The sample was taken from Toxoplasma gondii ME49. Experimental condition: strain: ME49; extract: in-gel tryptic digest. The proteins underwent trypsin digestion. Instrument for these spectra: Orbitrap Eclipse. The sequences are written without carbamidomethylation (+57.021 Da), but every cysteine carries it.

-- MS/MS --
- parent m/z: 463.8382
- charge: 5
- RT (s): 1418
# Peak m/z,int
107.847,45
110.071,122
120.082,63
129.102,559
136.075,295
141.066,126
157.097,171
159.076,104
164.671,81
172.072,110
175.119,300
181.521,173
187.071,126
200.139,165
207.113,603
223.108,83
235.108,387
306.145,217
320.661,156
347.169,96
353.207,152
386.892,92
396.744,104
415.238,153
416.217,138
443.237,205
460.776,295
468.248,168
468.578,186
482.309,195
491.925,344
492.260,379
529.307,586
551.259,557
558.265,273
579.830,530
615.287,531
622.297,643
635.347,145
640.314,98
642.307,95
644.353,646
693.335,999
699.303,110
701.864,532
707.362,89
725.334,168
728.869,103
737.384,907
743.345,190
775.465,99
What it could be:
1) GRGTADGAGVADETHQGPRPPLR: 0.99
Mods: none | Calculated mass: 2314.1527 Da | Precursor mass error: +0.8 ppm | Residues the ladder does not order: G1-A5, A8-G9, G17-R19, P20-L22
Fragment annotation:
110.071 immonium H
129.102 int GV-CO
141.066 int GT-H2O
157.097 int GV
159.076 int GT
175.119 y1
187.071 int AD
353.207 y9³⁺
386.892 y10³⁺
396.744 y7²⁺
443.237 b5
460.776 y8²⁺
468.248 y12³⁺
482.309 y4
491.925 y13³⁺
492.260 y13³⁺ isotope
529.307 y9²⁺
558.265 b6
579.830 y10²⁺
615.287 b7
635.347 y11-H2O²⁺
644.353 y11²⁺
701.864 y12²⁺
725.334 b9-H2O
728.869 y13-NH3²⁺
737.384 y13²⁺
743.345 b9
775.465 y7-NH3